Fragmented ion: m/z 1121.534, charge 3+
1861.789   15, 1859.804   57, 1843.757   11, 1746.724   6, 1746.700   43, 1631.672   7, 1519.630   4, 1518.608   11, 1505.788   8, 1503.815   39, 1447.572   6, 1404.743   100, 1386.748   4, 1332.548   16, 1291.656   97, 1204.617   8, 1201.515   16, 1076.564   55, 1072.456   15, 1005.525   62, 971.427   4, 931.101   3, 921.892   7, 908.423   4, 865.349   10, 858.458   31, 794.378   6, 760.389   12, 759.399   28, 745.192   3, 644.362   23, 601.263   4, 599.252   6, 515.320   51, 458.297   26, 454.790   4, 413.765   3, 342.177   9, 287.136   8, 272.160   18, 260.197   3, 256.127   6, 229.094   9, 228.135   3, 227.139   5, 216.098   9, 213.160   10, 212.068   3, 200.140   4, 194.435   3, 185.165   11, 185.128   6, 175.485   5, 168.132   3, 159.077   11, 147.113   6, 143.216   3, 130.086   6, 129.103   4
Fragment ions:
| m/z | ion |
|---|---|
| 1404.743 | y13 |
| 1291.656 | y12 |
| 1005.525 | y9 |
| 1859.804 | b17 |
| 1076.564 | y10 |
| 515.320 | y5 |
| 1746.700 | b16 |
| 1503.815 | y14 |
| 858.458 | y8 |
| 759.399 | y7 |
| 458.297 | y4 |
| 644.362 | y6 |
| 272.160 | b3 |
| 1201.515 | b11 |
| 1332.548 | b12 |
| 1072.456 | b10 |
| 159.077 | b2 |
| 185.165 | int LV-CO |
| 1518.608 | b14 |
| 865.349 | b16-NH3 2+ |
| 213.160 | int LV |
| 342.177 | int NNL |
| 216.098 | int SQ |
| 229.094 | int NN |
| 1204.617 | y11 |
| 287.136 | int SQA |
| 921.892 | b17-NH3 2+ |
| 794.378 | b8 |
| 1447.572 | b13 |
| 185.128 | int AI |
| 130.086 | y1-NH3 |
| 256.127 | int GPT |
| 147.113 | y1 |
| 129.103 | y1-H2O |
| 971.427 | b18-NH3 2+ |
| 1386.748 | y13-H2O |
| 200.140 | int NL-CO |
| 601.263 | b11 2+ |
| 260.197 | y2 |
| 228.135 | int NL |
Potential peptides:
1. SAIANAEHN[Deamidated]YEMDANNLVISQAFVDEGPTLK	60%
2. SAIAN[Deamidated]AEHNYEMDANNLVISQAFVDEGPTLK	5%
These differ only in where the modification sits.
Measured neutral mass: 3361.580 Da

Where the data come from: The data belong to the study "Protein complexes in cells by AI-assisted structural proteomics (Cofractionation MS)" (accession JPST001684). Sampled organism(s): Bacillus subtilis subsp. subtilis str. 168. Sample details: strain: 168. The enzyme used for digestion was trypsin. The experiment used Q Exactive as its mass spectrometer.